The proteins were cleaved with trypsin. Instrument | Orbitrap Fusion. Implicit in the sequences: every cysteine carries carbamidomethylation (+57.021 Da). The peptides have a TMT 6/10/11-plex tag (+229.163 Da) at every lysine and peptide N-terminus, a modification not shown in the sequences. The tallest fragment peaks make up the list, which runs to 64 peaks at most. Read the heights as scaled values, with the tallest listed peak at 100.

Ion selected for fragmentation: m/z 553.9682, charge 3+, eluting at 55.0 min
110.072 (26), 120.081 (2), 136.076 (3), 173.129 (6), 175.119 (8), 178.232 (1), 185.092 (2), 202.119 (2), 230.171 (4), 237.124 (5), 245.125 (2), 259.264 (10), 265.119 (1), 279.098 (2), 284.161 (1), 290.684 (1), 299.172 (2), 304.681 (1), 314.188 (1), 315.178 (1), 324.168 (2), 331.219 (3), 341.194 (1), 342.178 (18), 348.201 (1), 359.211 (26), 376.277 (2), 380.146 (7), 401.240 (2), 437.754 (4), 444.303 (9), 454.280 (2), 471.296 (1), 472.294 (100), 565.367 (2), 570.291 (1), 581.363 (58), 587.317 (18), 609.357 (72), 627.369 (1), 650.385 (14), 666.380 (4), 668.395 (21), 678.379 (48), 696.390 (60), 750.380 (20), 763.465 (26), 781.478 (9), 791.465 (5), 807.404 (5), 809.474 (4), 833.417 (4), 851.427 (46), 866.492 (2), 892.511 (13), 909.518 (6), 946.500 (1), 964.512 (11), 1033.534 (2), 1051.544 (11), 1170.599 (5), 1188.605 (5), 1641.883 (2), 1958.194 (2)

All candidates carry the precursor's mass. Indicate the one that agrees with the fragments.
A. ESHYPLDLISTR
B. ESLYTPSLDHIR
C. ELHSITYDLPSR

Pick C, ELHSITYDLPSR.

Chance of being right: 99%
What each peak is: b2 = 472.294, b3 = 609.357, b4 = 696.390, a3 = 581.363, b4-H2O = 678.379, y7 = 851.427, imm(H) = 110.072, b1 = 359.211, a4 = 668.395, y6 = 750.380, y3-NH3 = 342.178, y5 = 587.317, b6-H2O = 892.511, y9 = 1051.544, y8 = 964.512, a2 = 444.303, a5 = 781.478, y1 = 175.119, int TYD = 380.146, b8 = 1188.605, b5-H2O = 791.465, b8-H2O = 1170.599, int TY-CO = 237.124, whole tag = 230.171, b5 = 809.474, y7-H2O = 833.417, a1 = 331.219, imm(Y) = 136.076, y4-H2O = 454.280, y2-NH3 = 245.125, y9-H2O = 1033.534, int PS = 185.092, int YD = 279.098, y5-NH3 = 570.291, int TY = 265.119, y3-H2O = 341.194, y8-H2O = 946.500